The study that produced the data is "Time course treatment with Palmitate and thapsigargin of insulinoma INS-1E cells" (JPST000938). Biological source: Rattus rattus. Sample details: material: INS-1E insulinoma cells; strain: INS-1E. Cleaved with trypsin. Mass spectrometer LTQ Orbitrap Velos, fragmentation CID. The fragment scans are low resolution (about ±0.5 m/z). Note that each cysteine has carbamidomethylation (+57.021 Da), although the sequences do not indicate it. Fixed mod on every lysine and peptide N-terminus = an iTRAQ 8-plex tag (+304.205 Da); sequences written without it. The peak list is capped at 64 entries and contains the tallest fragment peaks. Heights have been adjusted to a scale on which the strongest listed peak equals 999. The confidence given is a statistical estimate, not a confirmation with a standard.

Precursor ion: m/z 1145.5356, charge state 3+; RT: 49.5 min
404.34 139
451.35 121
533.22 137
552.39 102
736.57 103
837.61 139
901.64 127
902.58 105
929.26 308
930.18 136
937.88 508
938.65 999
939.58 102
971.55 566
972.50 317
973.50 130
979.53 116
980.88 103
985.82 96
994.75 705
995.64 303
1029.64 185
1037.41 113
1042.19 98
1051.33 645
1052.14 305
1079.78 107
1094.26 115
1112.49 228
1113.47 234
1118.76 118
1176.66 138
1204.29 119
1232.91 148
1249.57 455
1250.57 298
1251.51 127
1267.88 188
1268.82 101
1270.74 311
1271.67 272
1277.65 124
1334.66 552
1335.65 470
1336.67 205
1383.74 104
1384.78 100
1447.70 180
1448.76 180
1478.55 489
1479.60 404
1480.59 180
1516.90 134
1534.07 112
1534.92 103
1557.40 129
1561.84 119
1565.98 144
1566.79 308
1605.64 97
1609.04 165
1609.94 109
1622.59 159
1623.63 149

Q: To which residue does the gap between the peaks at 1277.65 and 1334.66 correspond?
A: Subtraction gives 57.01, which matches the residue mass of glycine (G) (57.02).

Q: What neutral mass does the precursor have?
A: 3433.585 Da; that is (m/z − 1.00728) times 3.

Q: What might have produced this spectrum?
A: VECYDYDNDGSHDLIGTFQTTM[+15.9949]TK (99%)

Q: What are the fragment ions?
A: 404.34: b1, 451.35: y1, 533.22: b2, 552.39: y2, 901.64: y5, 937.88: b13++, 971.55: b5, 972.50: b5 13C, 994.75: b14++, 1029.64: y6, 1042.19: b15-H2O++, 1051.33: b15++, 1079.78: b16++, 1176.66: y7, 1232.91: y19++, 1249.57: b7, 1250.57: b7 13C, 1267.88: b19++, 1277.65: y8, 1334.66: y9, 1335.65: y9 13C, 1447.70: y10, 1448.76: y10 13C, 1478.55: b9, 1479.60: b9 13C, 1605.64: b11-NH3, 1622.59: b11, 1623.63: b11 13C